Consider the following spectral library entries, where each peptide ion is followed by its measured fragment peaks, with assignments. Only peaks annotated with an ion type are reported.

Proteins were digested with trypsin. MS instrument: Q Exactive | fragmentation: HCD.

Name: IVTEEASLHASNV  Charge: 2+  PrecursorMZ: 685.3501
102.06	4	immonium E
110.07	7	immonium H
185.16	100	a2+
213.16	59	b2+
214.12	6	y2-H2O+
215.10	4	y2-NH3+
232.13	7	y2+
255.11	9	int. ASN-H2O
273.12	19	int. ASN
296.19	4	b3-H2O+
314.21	9	b3+
319.16	8	y3+
360.14	9	int. TEE
372.19	11	y4-H2O+
409.22	5	int. ASLH
425.24	4	b4-H2O+
527.26	20	y5+
570.26	4	y11-H2O++
579.27	4	y11++
617.80	4	b12-H2O++
618.30	5	b12-NH3++
640.34	5	y6+
727.37	13	y7+
798.40	18	y8+
909.43	5	y9-H2O+
1038.48	4	y10-H2O+
1056.49	12	y10+
1139.53	6	y11-H2O+
1140.52	10	y11-NH3+
1157.54	59	y11+
1256.60	5	y12+
Estimated confidence: very high, 99%

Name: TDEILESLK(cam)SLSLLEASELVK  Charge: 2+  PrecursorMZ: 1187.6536
217.08	15	b2+
243.13	14	int. EI
246.18	19	y2+
346.12	57	b3+
359.26	22	y3+
431.21	14	a4+
459.21	54	b4+
488.31	13	y4+
554.28	11	b5-H2O+
572.29	27	b5+
575.34	22	y5+
646.38	32	y6+
683.32	10	b6-H2O+
701.33	28	b6+
770.35	21	b7-H2O+
775.42	33	y7+
788.36	27	b7+
837.49	17	y15++
864.96	14	b15++
883.44	22	b8-H2O+
888.50	31	y8+
900.48	15	b16++
901.46	18	b8+
902.01	20	y16++
958.55	32	y17++
999.52	14	b18-H2O++
1001.59	21	y9+
1015.09	11	y18++
1079.62	18	y19++
1086.56	10	b9+
1088.62	57	y10+
1173.60	25	b10+
1178.65	34	precursor-H2O++
1201.70	29	y11+
1268.67	28	b11-H2O+
1286.68	21	b11+
1288.73	100	y12+
1373.71	14	b12+
1468.78	13	b13-H2O+
1473.85	63	y13+
1486.80	10	b13+
1586.94	22	y14+
1673.97	43	y15+
1728.92	10	b15+
1799.94	11	b16+
1803.00	26	y16+
1916.09	14	y17+
Estimated confidence: high, 90%

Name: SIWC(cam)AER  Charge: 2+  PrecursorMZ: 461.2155
86.10	11	immonium L/I
159.09	26	immonium W
173.13	100	a2+
175.12	8	y1+
183.11	3	b2-H2O+
201.12	23	b2+
304.16	1	y2+
347.12	2	int. WC(cam)
352.64	21	y5-NH3++
361.16	9	y5++
375.20	10	y3+
518.20	1	y4-NH3+
535.23	24	y4+
704.28	1	y5-NH3+
721.31	58	y5+
Estimated confidence: very high, 99%